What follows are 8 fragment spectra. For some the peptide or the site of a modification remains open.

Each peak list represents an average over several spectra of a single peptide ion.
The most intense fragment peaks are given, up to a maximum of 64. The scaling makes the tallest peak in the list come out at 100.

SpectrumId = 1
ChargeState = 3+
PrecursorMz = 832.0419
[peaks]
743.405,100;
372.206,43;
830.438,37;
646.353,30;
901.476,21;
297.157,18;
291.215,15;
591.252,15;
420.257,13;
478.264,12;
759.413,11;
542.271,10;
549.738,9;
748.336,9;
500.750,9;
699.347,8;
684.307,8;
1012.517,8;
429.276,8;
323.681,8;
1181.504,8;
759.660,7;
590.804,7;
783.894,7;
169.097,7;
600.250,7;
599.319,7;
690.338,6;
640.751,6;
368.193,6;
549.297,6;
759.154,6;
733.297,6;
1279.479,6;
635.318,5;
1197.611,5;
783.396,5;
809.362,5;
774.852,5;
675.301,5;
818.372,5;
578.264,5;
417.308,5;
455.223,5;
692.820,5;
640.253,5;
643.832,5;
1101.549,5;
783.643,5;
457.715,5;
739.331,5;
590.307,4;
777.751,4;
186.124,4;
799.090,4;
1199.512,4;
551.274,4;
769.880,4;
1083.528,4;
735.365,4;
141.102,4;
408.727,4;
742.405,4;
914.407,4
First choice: (itraq4)-K(itraq4)SS(ph)QDS(ph)DTPAQASPPEEK(itraq4)
Chance of being right: 50%
Not ruled out: (itraq4)-K(itraq4)S(ph)SQDS(ph)DTPAQASPPEEK(itraq4), probability 35%; (itraq4)-K(itraq4)SS(ph)QDSDT(ph)PAQASPPEEK(itraq4), probability 5%
Localization is not certain.
Fragment ions for the first candidate: {"y1": 291.215, "y2": 420.257, "y3": 549.297, "y4": 646.353, "y4^2": 323.681, "y5": 743.405, "y5^2": 372.206, "y6": 830.438, "y7": 901.476, "y10": 1197.611, "y10^2": 599.319, "b1": 417.308, "b5^2": 457.715, "b10^2": 733.297, "y8-NH3": 1012.517, "y9-NH3^2": 542.271, "y10-H2O^2": 590.307, "y10-NH3^2": 590.804, "b5-H3PO4^2": 408.727, "b7-H3PO4^2": 549.738, "b8-H3PO4": 1199.512, "b8-H2O": 1279.479, "b8-H2O^2": 640.253, "b10-H3PO4^2": 684.307, "b11-H3PO4^2": 748.336, "internal-PA-CO": 141.102, "internal-PA": 169.097, "internal-PAQ": 297.157, "internal-PAQA": 368.193, "internal-PAQAS": 455.223, "b8-H2O^2 iso1": 640.751}

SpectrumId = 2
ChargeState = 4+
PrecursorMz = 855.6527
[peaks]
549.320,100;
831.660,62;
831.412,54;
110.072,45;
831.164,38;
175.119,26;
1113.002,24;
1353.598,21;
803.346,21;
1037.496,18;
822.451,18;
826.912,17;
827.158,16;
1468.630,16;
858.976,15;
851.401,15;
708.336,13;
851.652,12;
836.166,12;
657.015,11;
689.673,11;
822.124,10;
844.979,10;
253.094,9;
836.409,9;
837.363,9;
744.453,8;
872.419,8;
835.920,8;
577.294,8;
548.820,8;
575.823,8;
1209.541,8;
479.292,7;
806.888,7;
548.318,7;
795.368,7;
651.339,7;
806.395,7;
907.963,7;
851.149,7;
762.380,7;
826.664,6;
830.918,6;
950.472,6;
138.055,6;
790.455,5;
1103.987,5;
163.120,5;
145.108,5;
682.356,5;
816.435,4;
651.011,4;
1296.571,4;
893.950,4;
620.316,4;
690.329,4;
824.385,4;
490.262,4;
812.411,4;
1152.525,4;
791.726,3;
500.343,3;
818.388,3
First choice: (itraq4)-K(itraq4)TPEGRAS(ph)PALGSGHHDGSGDSLEMSSLDR
Chance of being right: 98%
Molecular formula: C131[13C]6H224N43[15N]2O53PS | Explained intensity: 73% | Stretches of unproven order: K1-E4, G5-R6, A7-S8, P9-A10, L11-H15, L23-E24, S27-D29
Fragment ions: {"y1": 175.119, "y4": 490.262, "y5": 577.294, "y6": 708.336, "y8": 950.472, "y9": 1037.496, "y10": 1152.525, "y11": 1209.541, "y12": 1296.571, "y13": 1353.598, "y14": 1468.630, "y15^2": 803.346, "y22^2": 1113.002, "b4": 744.453, "b6^2": 479.292, "b10^2": 682.356, "b15^2": 907.963, "b16^3": 651.339, "b17^3": 689.673, "y6-H2O": 690.329, "y22-H2O^2": 1103.987, "b2-H2O": 500.343, "b8-H3PO4^2": 549.320, "b14-H3PO4^2": 790.455, "b14-NH3^2": 830.918, "b15-H3PO4^2": 858.976, "p-H3PO4^4": 831.164, "p-H2O^4": 851.149, "p-NH3^4": 851.401, "internal-HD": 253.094, "imm H": 110.072, "whole tag": 145.108, "p-H3PO4^4 iso1": 831.412, "p-H3PO4^4 iso2": 831.660, "p-NH3^4 iso1": 851.652}

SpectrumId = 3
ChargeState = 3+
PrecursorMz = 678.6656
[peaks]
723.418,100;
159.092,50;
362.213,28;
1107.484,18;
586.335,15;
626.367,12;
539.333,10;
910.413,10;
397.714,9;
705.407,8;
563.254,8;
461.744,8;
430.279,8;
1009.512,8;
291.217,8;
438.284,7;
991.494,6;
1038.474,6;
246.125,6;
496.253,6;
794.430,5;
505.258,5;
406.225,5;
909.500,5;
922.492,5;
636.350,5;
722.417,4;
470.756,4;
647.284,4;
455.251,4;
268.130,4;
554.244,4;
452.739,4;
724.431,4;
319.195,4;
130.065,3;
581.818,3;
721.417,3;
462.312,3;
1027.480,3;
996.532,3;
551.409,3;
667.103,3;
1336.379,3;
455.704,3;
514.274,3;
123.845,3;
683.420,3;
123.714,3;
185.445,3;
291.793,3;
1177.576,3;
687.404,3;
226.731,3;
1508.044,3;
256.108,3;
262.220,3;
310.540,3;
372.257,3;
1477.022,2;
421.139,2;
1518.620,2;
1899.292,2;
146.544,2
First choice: (itraq4)-LATSS(ph)PEQSWPSTFK(itraq4)
Chance of being right: 80%
Not ruled out: (itraq4)-LATS(ph)SPEQSWPSTFK(itraq4), probability 20%
Localization is not certain.
Fragment ions for the first candidate: {"y1": 291.217, "y2": 438.284, "y3": 539.333, "y4": 626.367, "y5": 723.418, "y5^2": 362.213, "y6": 909.500, "y6^2": 455.251, "y7": 996.532, "b3": 430.279, "b7": 910.413, "b8": 1038.474, "y5-H2O": 705.407, "b5-H3PO4": 586.335, "b9-H2O": 1107.484, "imm W": 159.092, "y5 iso1": 724.431}

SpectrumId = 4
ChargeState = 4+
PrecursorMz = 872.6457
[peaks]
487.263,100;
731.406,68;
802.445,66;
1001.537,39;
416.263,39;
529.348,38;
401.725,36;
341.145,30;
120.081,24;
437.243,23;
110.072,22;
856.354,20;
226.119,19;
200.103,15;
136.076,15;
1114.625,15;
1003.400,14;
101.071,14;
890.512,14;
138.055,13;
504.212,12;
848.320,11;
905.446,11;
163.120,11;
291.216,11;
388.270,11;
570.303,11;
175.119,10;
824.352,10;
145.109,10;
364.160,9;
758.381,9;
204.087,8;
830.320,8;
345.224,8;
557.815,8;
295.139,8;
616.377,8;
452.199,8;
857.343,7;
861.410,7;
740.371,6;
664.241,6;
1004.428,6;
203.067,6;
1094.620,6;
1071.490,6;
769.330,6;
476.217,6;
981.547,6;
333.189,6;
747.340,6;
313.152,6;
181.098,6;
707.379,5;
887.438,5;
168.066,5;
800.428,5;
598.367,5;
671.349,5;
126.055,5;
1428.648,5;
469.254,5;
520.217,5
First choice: (itraq4)-TVAISDAAQLPQDYC(cam)TT(ph)PGGTLFSTT(ph)PGGTR
Chance of being right: 65%
Not ruled out: (itraq4)-TVAISDAAQLPQDYC(cam)T(ph)TPGGTLFSTT(ph)PGGTR, probability 10%; (itraq4)-TVAISDAAQLPQDY(ph)C(cam)TTPGGTLFSTT(ph)PGGTR, probability 10%; (itraq4)-TVAISDAAQLPQDYC(cam)TTPGGT(ph)LFSTT(ph)PGGTR, probability 5%
Localization is not certain.
Fragment ions for the first candidate: {"y1": 175.119, "y3": 333.189, "y5": 487.263, "y7": 769.330, "y8": 856.354, "y14": 1428.648, "b2": 345.224, "b3": 416.263, "b4": 529.348, "b5": 616.377, "b6": 731.406, "b7": 802.445, "b9": 1001.537, "b10": 1114.625, "y5-H2O": 469.254, "y6-H3PO4": 570.303, "y7-H3PO4": 671.349, "y8-H3PO4": 758.381, "y9-H3PO4": 905.446, "b5-H2O": 598.367, "a3": 388.270, "internal-AQ": 200.103, "internal-SD": 203.067, "internal-PQ": 226.119, "internal-PGGT": 313.152, "internal-PQD": 341.145, "internal-PQDY": 504.212, "internal-PQDYC(cam)": 664.241, "imm Q": 101.071, "imm F": 120.081, "imm Y": 136.076, "whole tag": 145.109, "y8 iso1": 857.343}

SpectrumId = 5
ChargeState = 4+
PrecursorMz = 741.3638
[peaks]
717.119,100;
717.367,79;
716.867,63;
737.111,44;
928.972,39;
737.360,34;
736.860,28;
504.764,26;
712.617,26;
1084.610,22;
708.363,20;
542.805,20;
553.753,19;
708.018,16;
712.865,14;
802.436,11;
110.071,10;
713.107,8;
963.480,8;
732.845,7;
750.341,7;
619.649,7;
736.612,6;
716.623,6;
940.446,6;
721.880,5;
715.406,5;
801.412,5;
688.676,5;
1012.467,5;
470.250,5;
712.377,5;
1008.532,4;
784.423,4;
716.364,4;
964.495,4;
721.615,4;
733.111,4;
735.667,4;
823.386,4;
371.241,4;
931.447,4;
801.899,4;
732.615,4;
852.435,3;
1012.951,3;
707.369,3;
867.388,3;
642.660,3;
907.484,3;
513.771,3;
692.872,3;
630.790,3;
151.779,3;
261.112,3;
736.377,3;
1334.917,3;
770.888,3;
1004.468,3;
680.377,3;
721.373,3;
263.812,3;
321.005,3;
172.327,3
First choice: (itraq4)-EGASLLSHS(ph)PGTSSQSQPC(cam)SPK(itraq4)PVR
Chance of being right: 90%
Molecular formula: C115[13C]6H201N36[15N]2O44PS | Explained intensity: 72% | Stretches of unproven order: E1-L6, P10-G11, S13-Q17, P18-K22, P23-R25
Fragment ions: {"y3": 371.241, "y8": 1084.610, "y8^2": 542.805, "y13^2": 801.412, "y16^2": 928.972, "y16^3": 619.649, "y17^2": 1012.467, "b6": 715.406, "b7": 802.436, "b8^2": 470.250, "b9^2": 553.753, "b11^2": 630.790, "y17-H3PO4^2": 963.480, "b7-H2O": 784.423, "b9-H3PO4": 1008.532, "b9-H3PO4^2": 504.764, "b16-NH3^2": 867.388, "p-H3PO4^4": 716.867, "p-H2O^4": 736.860, "p-NH3^4": 737.111, "imm H": 110.071, "p-H3PO4^4 iso1": 717.119, "p-H3PO4^4 iso2": 717.367, "p-NH3^4 iso1": 737.360}

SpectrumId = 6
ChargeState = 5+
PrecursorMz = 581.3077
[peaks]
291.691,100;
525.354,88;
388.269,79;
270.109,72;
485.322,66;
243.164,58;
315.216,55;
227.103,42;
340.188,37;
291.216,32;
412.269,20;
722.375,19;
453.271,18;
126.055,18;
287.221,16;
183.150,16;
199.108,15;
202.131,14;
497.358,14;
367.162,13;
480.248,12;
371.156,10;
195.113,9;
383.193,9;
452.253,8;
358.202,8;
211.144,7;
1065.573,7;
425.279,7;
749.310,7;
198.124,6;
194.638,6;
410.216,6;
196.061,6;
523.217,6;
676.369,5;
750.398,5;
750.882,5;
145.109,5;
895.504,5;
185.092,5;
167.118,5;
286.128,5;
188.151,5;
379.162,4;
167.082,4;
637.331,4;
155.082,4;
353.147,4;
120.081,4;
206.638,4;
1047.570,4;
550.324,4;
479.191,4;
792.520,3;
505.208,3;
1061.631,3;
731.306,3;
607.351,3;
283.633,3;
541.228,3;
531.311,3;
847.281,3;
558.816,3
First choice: (itraq4)-GIPLPTGDTS(ph)PEPELLPGDPLPPPK(itraq4)
Chance of being right: 80%
Not ruled out: (itraq4)-GIPLPTGDT(ph)SPEPELLPGDPLPPPK(itraq4), probability 15%
Localization is not certain.
Fragment ions for the first candidate: {"y1": 291.216, "y2": 388.269, "y2^2": 194.638, "y3": 485.322, "y3^2": 243.164, "y4^2": 291.691, "y6": 792.520, "y9^2": 531.311, "b1": 202.131, "b2": 315.216, "b3": 412.269, "b4": 525.354, "b8": 895.504, "b10-H3PO4": 1065.573, "a2": 287.221, "a4": 497.358, "internal-PG": 155.082, "internal-PP-CO": 167.118, "internal-IP-CO": 183.150, "internal-PP": 195.113, "internal-PT": 199.108, "internal-IP": 211.144, "internal-PE": 227.103, "internal-PGD": 270.109, "internal-PEL": 340.188, "internal-PGDP": 367.162, "internal-PTGD": 371.156, "internal-LPGD": 383.193, "internal-PELL": 453.271, "internal-PGDPL": 480.248, "internal-PELLP": 550.324, "internal-PELLPG": 607.351, "whole tag": 145.109}

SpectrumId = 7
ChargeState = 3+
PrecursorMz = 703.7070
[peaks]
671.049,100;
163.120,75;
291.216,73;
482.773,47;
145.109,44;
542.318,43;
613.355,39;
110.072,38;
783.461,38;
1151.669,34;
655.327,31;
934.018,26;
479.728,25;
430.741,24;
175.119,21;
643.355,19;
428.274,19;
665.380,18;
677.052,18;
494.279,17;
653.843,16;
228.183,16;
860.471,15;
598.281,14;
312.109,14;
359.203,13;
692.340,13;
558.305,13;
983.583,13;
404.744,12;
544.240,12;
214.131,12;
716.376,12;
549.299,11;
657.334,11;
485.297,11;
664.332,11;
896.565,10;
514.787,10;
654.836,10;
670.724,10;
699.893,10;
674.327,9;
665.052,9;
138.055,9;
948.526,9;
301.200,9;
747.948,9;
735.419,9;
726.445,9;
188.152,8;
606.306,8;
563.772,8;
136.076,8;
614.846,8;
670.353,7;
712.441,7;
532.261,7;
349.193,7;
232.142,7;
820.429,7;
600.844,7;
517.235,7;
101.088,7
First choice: (itraq4)-S(ph)SSEAK(itraq4)PASLGLAGGHK(itraq4)
Chance of being right: 60%
Not ruled out: (itraq4)-SS(ph)SEAK(itraq4)PASLGLAGGHK(itraq4), probability 20%; (itraq4)-SSS(ph)EAK(itraq4)PASLGLAGGHK(itraq4), probability 15%
Localization is not certain.
Fragment ions for the first candidate: {"y1": 291.216, "y2": 428.274, "y3": 485.297, "y4": 542.318, "y5": 613.355, "y6": 726.445, "y7": 783.461, "y9": 983.583, "y11": 1151.669, "y12^2": 712.441, "y13^2": 747.948, "b1": 312.109, "b6^2": 479.728, "b8^2": 563.772, "b11^2": 692.340, "b4-H3PO4": 517.235, "b6-H3PO4": 860.471, "b6-H3PO4^2": 430.741, "b8-H3PO4^2": 514.787, "b9-H3PO4^2": 558.305, "b9-H2O^2": 598.281, "b10-H3PO4^2": 614.846, "b10-H2O^2": 654.836, "b10-NH3^2": 655.327, "b11-H3PO4^2": 643.355, "b12-H3PO4^2": 699.893, "b13-H3PO4^2": 735.419, "p-H3PO4^3": 671.049, "imm H": 110.072, "whole tag": 145.109}

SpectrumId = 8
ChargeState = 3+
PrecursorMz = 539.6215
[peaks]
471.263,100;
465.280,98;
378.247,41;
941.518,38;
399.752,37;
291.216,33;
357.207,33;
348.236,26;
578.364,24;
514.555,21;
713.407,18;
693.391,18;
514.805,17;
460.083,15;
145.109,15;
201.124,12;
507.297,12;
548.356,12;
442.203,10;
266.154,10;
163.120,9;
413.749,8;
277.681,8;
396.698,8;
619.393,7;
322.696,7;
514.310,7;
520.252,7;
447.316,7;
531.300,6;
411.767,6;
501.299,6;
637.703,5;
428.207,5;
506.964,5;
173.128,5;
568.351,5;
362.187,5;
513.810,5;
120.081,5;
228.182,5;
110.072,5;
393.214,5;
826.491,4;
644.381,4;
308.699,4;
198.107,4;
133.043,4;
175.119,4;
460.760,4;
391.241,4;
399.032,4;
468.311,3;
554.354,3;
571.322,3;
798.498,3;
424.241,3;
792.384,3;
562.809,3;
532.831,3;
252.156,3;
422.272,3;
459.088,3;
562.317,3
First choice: (itraq4)-RTEIS(ph)IDISSK(itraq4)
Chance of being right: 99%
Molecular formula: C60[13C]6H118N17[15N]2O25P | Explained intensity: 61% | Stretches of unproven order: R1-E3, S5-I6
Fragment ions: {"y1": 291.216, "y2": 378.247, "y3": 465.280, "y4": 578.364, "y5": 693.391, "b3": 531.300, "b3^2": 266.154, "b4": 644.381, "b4^2": 322.696, "b7^2": 520.252, "b5-H3PO4": 713.407, "b5-H3PO4^2": 357.207, "b6-H3PO4": 826.491, "b6-H3PO4^2": 413.749, "b7-H3PO4": 941.518, "b7-H3PO4^2": 471.263, "b9-H3PO4^2": 571.322, "p-H3PO4^3": 506.964, "internal-IS-CO": 173.128, "internal-IS": 201.124, "whole tag": 145.109}

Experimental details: Origin (species): Mus musculus. Peptide fragmentation: HCD.